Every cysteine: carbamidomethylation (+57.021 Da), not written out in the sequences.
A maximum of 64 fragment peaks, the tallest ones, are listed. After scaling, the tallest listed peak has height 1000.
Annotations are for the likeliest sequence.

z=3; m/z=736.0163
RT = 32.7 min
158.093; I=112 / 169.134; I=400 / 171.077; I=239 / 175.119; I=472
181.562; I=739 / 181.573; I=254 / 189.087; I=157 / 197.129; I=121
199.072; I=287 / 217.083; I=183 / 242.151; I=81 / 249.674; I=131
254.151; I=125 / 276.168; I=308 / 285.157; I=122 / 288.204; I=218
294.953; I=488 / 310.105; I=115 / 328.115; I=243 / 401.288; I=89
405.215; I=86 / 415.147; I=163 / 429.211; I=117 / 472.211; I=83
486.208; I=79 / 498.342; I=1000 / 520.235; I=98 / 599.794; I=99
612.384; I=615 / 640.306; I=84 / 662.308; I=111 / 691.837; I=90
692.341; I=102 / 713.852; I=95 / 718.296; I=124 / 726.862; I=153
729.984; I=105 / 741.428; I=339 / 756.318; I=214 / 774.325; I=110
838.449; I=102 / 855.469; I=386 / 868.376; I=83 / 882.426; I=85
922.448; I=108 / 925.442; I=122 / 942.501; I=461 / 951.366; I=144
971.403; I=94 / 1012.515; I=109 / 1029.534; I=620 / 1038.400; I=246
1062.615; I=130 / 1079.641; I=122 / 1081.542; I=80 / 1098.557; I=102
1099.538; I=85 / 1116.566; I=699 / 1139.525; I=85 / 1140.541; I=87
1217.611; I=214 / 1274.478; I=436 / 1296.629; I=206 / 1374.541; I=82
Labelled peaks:
  175.119 y1 +R
  288.204 y2 +L
  401.288 y3 +I
  498.342 y4 +P
  249.674 y4^2
  612.384 y5 +N
  741.428 y6 +E
  855.469 y7 +N
  942.501 y8 +S
  1029.534 y9 +S
  1116.566 y10 +S
  1217.611 y11 +T
  217.083 b2 +ES
  774.325 b7
  158.093 y1-17
  838.449 y7-17
  1012.515 y9-17
  1098.557 y10-18
  1099.538 y10-17
  922.448 y17-17^2
  199.072 b2-18
  328.115 b3-18
  415.147 b4-18
  756.318 b7-18
  971.403 b9-18
  486.208 b9-18^2
  189.087 a2
  285.157 NK[Acetyl] internal
  429.211 SGNK[Acetyl] internal
First choice: ESESGNK[Acetyl]NTTSSSNENPILR
Reliability: 99%
Mods: acetylation on K7 | Formula: C87H144N28O39 | Calculated monoisotopic mass: 2205.0145 Da | Precursor error: +5.7 ppm | Matched intensity: 56% | Backbone bonds with an ion: 13 of 19 | Source protein: Exocyst complex component SEC5 (SEC5, P89102) | Location: 337-356 | Protein's organism: Saccharomyces cerevisiae | Order taken from the database: E1-S2, E3-K7, N8-T9

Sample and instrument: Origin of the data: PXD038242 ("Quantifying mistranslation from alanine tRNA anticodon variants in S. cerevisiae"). The sample analysed here came from Saccharomyces cerevisiae. Conditions of this sample: material: cells; medium: medium lacking leucine and uracil. Protease for the digest: trypsin. Note that the data were acquired on Orbitrap Eclipse with HCD fragmentation.